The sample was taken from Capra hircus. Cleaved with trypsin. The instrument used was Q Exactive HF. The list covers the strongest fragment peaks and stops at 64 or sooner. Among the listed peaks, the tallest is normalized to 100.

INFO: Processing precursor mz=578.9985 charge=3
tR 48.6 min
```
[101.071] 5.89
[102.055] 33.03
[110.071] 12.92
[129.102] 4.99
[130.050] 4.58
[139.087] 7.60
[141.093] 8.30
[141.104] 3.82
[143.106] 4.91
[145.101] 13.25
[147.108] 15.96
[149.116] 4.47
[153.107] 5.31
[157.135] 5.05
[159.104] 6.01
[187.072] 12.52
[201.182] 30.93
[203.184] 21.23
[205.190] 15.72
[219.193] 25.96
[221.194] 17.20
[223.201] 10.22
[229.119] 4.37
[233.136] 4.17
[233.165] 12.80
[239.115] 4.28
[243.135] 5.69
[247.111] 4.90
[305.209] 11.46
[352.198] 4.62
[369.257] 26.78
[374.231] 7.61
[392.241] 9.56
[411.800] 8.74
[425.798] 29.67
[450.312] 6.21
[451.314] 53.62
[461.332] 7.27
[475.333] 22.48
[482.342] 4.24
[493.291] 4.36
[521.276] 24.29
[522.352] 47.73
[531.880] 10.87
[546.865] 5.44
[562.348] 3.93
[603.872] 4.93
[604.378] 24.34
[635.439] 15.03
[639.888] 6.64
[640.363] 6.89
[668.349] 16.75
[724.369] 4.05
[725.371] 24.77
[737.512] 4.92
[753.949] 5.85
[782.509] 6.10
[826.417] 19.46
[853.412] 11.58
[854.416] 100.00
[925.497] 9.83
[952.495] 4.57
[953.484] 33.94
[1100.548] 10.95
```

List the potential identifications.
[+304.2054]-SEFGEVFLAK[+304.2054] (99%)

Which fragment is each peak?
- imm E, 102.055
- intact tag, 305.209
- b1, 392.241
- y1, 451.314
- a2, 493.291
- b2, 521.276
- y2, 522.352
- y3, 635.439
- a3, 640.363
- b3, 668.349
- b4, 725.371
- y4, 782.509
- a5, 826.417
- b5, 854.416
- b6, 953.484
- b7, 1100.548

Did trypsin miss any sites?
Missed cleavages: none.

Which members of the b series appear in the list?
b1, b2, b3, b4, b5, b6 and b7.